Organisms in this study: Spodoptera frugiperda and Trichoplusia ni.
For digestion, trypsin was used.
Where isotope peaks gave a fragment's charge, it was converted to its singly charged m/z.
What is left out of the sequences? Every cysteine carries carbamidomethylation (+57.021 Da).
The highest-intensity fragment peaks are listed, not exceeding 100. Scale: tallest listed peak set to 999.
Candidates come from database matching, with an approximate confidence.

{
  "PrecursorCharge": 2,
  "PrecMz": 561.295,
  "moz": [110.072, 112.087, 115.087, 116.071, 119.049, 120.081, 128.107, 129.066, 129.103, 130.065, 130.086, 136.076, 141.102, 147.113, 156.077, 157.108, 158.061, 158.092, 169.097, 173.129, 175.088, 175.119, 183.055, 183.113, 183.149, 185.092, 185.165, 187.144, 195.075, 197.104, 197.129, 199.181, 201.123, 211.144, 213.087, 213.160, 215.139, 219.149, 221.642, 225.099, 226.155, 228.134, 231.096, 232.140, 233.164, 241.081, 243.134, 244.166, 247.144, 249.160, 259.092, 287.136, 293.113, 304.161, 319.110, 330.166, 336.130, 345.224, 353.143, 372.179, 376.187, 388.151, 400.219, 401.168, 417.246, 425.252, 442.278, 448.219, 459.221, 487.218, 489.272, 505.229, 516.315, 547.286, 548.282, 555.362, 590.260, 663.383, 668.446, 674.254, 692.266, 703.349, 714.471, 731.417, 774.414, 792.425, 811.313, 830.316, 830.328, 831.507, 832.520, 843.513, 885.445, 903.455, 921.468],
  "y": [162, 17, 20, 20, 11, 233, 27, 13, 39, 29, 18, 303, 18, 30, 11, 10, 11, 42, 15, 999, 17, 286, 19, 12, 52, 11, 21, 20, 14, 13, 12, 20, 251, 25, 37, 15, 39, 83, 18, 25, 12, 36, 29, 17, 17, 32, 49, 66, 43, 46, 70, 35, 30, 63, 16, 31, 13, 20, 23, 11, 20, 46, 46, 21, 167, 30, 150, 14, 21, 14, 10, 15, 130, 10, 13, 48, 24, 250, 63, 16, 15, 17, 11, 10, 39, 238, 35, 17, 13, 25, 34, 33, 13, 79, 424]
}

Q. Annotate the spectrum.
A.
ion	m/z
y1	175.119
y2	304.161
y3	417.246
y4	516.315
y5	663.383
y6	792.425
y7	921.468
b2	201.123
b3	330.166
y1-H2O	157.108
y1-NH3	158.092
y2-NH3	287.136
y3-NH3	400.219
y6-H2O	774.414
y7-H2O	903.455
b2-H2O	183.113
a2	173.129
int. VL-CO	185.165
int. VL	213.160
int. LE-CO	215.139
int. FV-CO	219.149
int. EE-CO	231.096
int. EE-H2O	241.081
int. LE	243.134
int. FV	247.144
int. EE	259.092
int. LEE	372.179
int. EFV	376.187
int. EFVL	489.272
int. EEFV	505.229
Imm-R-NH3	112.087
Imm-F	120.081

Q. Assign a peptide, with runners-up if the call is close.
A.
#1 SLEEFVLER (prob. 0.99)